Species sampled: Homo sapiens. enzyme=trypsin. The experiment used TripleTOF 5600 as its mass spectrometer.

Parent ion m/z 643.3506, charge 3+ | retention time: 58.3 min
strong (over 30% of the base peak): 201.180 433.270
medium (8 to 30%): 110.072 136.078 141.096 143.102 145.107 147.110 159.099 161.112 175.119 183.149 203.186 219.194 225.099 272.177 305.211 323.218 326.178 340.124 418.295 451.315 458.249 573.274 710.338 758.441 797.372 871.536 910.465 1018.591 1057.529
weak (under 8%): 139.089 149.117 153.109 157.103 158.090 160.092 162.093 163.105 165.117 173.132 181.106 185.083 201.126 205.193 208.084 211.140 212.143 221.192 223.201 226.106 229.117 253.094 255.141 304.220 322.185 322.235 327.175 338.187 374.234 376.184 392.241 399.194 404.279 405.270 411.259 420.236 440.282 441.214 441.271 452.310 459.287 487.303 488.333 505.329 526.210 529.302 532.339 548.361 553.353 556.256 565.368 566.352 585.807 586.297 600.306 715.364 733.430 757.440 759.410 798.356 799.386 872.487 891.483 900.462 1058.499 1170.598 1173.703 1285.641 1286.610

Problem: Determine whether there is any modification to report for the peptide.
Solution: Yes, report an iTRAQ 8-plex tag on the N-terminus.

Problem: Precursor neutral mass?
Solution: Subtract 1.00728 from the m/z and multiply the result by 3: 1927.030 Da.

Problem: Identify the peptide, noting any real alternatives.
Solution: [+304.2054]-QPIDIFLSHDWPR
Confidence in the match: very high

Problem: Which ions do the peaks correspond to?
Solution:
y1: 175.119
y2: 272.177
y3: 458.249
y4: 573.274
y5: 710.338
y6: 797.372
y6²⁺: 399.194
y7: 910.465
y8: 1057.529
y9: 1170.598
y9²⁺: 585.807
y10: 1285.641
b1: 433.270
b4: 758.441
b5: 871.536
b6: 1018.591
y1-NH3: 158.090
y2-NH3: 255.141
y4-NH3: 556.256
a1: 405.270
int. SHD: 340.124
int. SHDW: 526.210
imm(H): 110.072
cleaved tag: 305.211

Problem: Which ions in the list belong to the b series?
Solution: b1, b4, b5 and b6.